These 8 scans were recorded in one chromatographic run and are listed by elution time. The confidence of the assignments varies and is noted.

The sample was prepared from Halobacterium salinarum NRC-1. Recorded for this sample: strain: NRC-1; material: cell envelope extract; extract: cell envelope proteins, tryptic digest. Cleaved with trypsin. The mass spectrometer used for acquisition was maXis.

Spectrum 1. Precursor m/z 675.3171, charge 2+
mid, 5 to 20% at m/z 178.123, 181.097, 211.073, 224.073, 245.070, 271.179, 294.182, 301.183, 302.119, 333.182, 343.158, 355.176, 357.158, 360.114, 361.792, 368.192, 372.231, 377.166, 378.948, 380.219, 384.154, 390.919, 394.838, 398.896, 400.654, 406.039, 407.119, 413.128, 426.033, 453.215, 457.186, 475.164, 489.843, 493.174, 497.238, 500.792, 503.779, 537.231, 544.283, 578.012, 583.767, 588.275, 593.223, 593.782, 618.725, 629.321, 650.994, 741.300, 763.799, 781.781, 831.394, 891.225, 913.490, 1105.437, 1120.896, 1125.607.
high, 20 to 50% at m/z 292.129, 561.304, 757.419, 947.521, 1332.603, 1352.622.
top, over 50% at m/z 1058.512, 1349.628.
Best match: YQGDEPVSAANAK
Confidence: 0.90
Modified residues: none; Theoretical neutral mass: 1348.6259 Da; Error: -4.6 ppm; Bond coverage: 4 of 12; Protein: CARDB domain-containing protein (VNG_1475C, Q9HPT8); Species: Halobacterium salinarum
Ions assigned: b2 at 292.13, y6-NH3 at 544.28, y6 at 561.30, b5 at 593.22, y12++ at 593.78, y8 at 757.42, y11 at 1058.51, prec at 1349.63

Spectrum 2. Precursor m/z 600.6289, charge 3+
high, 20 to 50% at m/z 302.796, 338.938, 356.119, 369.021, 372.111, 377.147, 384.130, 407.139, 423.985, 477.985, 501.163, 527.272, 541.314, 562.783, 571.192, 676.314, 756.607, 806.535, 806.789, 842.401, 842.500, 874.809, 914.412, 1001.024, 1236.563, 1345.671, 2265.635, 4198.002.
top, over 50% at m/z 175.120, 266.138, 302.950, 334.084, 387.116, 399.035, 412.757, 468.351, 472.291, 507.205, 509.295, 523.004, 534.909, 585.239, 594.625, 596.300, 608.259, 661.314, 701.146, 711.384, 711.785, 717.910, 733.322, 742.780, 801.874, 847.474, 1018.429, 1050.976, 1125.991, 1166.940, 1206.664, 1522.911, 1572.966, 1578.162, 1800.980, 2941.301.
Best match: VVGTAHVSSDSVEEVER
Confidence: 0.60
Alternatives: another sequence or form [0.40]
Ions assigned: y1 at 175.12, prec-H2O+++ at 594.63, y5 at 661.31, y16-NH3++ at 842.40

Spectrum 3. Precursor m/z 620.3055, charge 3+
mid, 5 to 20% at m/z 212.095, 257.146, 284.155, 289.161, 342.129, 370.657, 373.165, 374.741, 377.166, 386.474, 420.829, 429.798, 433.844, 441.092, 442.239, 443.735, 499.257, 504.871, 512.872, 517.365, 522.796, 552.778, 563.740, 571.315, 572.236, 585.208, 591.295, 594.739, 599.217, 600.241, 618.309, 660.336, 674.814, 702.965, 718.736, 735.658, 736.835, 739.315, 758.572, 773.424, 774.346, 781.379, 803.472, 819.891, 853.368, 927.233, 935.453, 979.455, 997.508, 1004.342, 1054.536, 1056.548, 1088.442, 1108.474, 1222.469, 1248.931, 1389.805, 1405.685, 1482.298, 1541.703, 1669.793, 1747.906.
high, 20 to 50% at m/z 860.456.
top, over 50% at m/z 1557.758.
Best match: TSIPNEYGHSLAVSNNR
Confidence: 0.90
Modified residues: none; Theoretical neutral mass: 1857.8969 Da; Error: -1.2 ppm; Bond coverage: 7 of 16; Protein: PQQ repeat protein (VNG_6297C, Q9HHP3); Species: Halobacterium salinarum
Ions assigned: b3-H2O at 284.16, y2 at 289.16, y9++ at 499.26, y6 at 660.34, y7 at 773.42, y8 at 860.46, y9 at 997.51, y10 at 1054.54, y14 at 1557.76

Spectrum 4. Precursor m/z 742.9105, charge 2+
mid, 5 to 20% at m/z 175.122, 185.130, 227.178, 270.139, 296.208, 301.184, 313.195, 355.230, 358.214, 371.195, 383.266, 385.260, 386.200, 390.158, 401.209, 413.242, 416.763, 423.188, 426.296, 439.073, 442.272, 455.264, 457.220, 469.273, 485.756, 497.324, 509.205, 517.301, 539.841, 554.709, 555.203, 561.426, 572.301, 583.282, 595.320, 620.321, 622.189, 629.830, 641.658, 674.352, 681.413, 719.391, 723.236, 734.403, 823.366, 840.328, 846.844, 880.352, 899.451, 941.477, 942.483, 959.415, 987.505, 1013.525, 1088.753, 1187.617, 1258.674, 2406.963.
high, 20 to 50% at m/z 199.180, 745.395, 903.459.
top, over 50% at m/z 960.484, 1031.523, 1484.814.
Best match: LLAGVAGGTAATAAANR
Confidence: 0.99
Modified residues: none; Theoretical neutral mass: 1483.8107 Da; Error: -2.9 ppm; Bond coverage: 9 of 16; Protein: Alpha/beta hydrolase fold protein (VNG_0675C, Q9HRJ0); Species: Halobacterium salinarum
Ions assigned: y1 at 175.12, a2 at 199.18, b2 at 227.18, b4 at 355.23, y15++ at 629.83, y7 at 674.35, prec-NH3++ at 734.40, y8 at 745.40, y10 at 903.46, y11-H2O at 942.48, y11 at 960.48, y12-H2O at 1013.53, y12 at 1031.52, y14 at 1187.62, y15 at 1258.67, prec at 1484.81

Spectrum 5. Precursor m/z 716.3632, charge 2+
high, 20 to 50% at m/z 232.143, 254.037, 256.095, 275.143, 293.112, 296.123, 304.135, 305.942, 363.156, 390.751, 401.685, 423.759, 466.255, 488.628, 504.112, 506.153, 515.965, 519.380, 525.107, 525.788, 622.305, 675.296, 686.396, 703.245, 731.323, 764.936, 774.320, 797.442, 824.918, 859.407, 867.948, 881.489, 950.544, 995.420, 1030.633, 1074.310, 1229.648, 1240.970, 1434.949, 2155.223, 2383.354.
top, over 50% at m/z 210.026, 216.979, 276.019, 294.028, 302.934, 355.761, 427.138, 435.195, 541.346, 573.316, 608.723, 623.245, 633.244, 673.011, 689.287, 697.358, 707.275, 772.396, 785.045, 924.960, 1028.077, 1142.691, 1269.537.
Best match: TTYWAHVPESLK
Confidence: 0.60
Alternatives: another sequence or form [0.40]
Ions assigned: y5 at 573.32, b7 at 859.41, y10 at 1229.65

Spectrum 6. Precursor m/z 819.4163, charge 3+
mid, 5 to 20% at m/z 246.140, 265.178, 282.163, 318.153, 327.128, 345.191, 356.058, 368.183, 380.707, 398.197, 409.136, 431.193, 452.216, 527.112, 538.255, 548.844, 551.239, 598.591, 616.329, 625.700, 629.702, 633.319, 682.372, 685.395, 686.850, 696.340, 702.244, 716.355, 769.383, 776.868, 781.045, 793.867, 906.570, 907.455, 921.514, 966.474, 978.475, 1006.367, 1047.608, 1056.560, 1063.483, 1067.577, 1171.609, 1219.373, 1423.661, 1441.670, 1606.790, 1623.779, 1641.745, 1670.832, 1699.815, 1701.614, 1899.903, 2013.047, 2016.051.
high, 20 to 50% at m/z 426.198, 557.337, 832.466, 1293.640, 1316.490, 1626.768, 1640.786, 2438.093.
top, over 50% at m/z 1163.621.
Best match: GDATVSIAVGGHDLPYAFQPALTR
Confidence: 0.90
Modified residues: none; Theoretical neutral mass: 2455.2496 Da; Error: -9.2 ppm; Bond coverage: 6 of 23; Protein: Halocyanin HcpA (hcpA, Q9HPH3); Species: Halobacterium salinarum
Ions assigned: b4-H2O at 327.13, b5-H2O at 426.20, y5 at 557.34, y6 at 685.40, b15-H2O++ at 686.85, y7 at 832.47, y20++ at 1056.56, y10 at 1163.62, b14 at 1293.64, b17-H2O at 1606.79, b19 at 1899.90, y19 at 2013.05

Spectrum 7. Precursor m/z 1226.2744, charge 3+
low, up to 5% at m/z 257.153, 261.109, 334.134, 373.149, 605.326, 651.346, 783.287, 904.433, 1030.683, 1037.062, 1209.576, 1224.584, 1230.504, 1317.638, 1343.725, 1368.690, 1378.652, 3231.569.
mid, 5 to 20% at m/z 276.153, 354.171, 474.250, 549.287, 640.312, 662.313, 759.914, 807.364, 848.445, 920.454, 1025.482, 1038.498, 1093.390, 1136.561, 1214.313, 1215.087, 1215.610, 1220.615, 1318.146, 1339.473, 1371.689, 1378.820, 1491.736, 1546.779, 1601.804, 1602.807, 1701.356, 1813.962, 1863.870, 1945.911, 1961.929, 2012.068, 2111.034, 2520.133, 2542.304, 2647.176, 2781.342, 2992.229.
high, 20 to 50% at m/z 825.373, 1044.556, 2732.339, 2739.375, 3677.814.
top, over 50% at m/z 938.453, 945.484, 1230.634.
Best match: GFELGSAYLPTPTGDNSGVVIGGGSLWVPDALTTAEK
Confidence: 0.90
Modified residues: none; Theoretical neutral mass: 3675.8308 Da; Error: -8.0 ppm; Bond coverage: 14 of 36; Protein: ABC-type transport system periplasmic substrate-binding protein (Probable substrateglycerol-3-phosphate) (ugpB, Q9HHQ8); Species: Halobacterium salinarum
Ions assigned: y2 at 276.15, b3 at 334.13, y5 at 549.29, b7 at 662.31, b8-H2O at 807.36, b8 at 825.37, y8 at 848.45, b9-H2O at 920.45, b9 at 938.45, y9 at 945.48, y10 at 1044.56, b11 at 1136.56, b12-H2O at 1215.61, prec-NH3+++ at 1220.62, y11 at 1230.63, y12 at 1343.73, y16 at 1601.80, y16 isotope at 1602.81, y18 at 1813.96, b19 at 1863.87, b20-NH3 at 1945.91, b28 at 2732.34, y28 at 2739.38

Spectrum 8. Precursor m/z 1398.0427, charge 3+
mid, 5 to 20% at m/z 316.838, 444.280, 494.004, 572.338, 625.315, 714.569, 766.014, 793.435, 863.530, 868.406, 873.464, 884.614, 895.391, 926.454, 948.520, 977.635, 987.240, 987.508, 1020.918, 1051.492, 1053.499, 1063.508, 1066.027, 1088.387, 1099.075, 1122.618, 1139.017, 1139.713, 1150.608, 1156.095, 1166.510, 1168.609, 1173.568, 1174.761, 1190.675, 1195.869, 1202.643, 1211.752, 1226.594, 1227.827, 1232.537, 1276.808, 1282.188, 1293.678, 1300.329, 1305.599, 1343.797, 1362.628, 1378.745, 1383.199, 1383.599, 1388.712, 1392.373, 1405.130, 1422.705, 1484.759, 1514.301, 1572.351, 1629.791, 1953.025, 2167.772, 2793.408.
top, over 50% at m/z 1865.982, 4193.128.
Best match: GFAFPM[Oxidation]IDGVDPVGPLPSIAELSPPEIDLQSLSDVQPTVK
Confidence: 0.90
Modified residues: oxidation on M6; Theoretical neutral mass: 4191.1337 Da; Error: -6.5 ppm; Bond coverage: 10 of 39; Protein: ABC-type transport system periplasmicsubstrate-binding protein (ibp, Q9HR04); Species: Halobacterium salinarum
Ions assigned: y4 at 444.28, y5 at 572.34, y8 at 873.46, b8 at 895.39, b10 at 1051.49, b11 at 1166.51, y24++ at 1282.19, b13 at 1362.63, y26-NH3++ at 1378.75, prec-NH3+++ at 1392.37, b16 at 1629.79, y17 at 1865.98, y18 at 1953.03